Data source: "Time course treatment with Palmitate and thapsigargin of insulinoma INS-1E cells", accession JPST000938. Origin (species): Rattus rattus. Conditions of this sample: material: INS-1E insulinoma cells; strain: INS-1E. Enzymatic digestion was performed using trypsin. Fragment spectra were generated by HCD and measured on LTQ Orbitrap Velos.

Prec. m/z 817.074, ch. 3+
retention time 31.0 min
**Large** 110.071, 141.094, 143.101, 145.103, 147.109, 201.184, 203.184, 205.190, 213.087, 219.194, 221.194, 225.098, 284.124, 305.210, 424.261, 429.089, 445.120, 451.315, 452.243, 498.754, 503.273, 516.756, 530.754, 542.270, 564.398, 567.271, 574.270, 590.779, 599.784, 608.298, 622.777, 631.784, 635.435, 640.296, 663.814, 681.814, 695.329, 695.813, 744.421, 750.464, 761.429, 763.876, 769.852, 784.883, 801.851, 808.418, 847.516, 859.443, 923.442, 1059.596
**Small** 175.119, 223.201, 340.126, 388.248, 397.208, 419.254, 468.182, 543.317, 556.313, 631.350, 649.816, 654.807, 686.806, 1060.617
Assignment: (itraq8)-M(ox)N(deam)GALDHSDQPDPDAIK(itraq8) [0.99]
Mods: an iTRAQ 8-plex tag on the N-terminus, oxidation on M1, deamidation on N2 and an iTRAQ 8-plex tag on K17
Source protein: CUGBP Elav-like family member 2 (Celf2, Q792H5)
Observed mass: 2448.200 Da
Order not shown by the fragments: G3-A4, P11-D12
Assignments:
- y(1), 451.315
- y(2), 564.398
- y(3), 635.435
- y(4), 750.464
- y(5), 847.516
- y(5)^2, 424.261
- y(7), 1059.596
- b(1), 452.243
- b(2), 567.271
- b(4), 695.329
- b(5), 808.418
- b(6), 923.442
- b(7)^2, 530.754
- b(8)^2, 574.270
- b(9)^2, 631.784
- b(10)^2, 695.813
- b(12)^2, 801.851
- b(2)-64, 503.273
- b(5)-64, 744.421
- b(6)-64, 859.443
- b(9)-18^2, 622.777
- b(10)-18^2, 686.806
- internal-PD, 213.087
- internal-HS, 225.098
- internal-PDA, 284.124
- internal-DHS, 340.126
- internal-PDAI, 397.208
- internal-HSDQ, 468.182
- imm(H), 110.071
- whole tag, 305.210
- y(7) 13C, 1060.617